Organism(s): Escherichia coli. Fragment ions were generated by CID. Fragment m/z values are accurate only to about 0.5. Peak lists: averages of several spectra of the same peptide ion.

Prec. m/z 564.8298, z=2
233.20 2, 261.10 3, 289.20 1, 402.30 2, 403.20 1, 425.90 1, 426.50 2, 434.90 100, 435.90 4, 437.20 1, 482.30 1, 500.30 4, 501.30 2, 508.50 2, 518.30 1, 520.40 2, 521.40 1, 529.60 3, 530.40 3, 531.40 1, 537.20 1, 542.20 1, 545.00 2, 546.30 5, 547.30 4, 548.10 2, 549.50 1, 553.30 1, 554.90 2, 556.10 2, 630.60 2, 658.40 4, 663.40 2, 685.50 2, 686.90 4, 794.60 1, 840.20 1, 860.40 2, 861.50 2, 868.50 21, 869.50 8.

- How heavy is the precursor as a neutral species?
  It comes to 1127.645 Da, via (m/z − 1.00728) × 2.

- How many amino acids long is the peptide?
  A total of 9 residues.

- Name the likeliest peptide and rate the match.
  * LFPLQQLNR - 99%

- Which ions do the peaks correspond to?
  658.40 is y5, 868.50 is y7, 434.90 is y7^2, 261.10 is b2, 233.20 is a2, 869.50 is y7+i

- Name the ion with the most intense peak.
  m/z 434.90, ion y7^2, the last 7 residues (PLQQLNR), charge 2+.

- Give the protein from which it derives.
  Uncharacterized HTH-type transcriptional regulator YdcR (ydcR, P77730), residues 117 to 125.

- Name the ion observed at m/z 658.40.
  m/z 658.40 is due to y5, that is, the last 5 residues (QQLNR), charge 1+.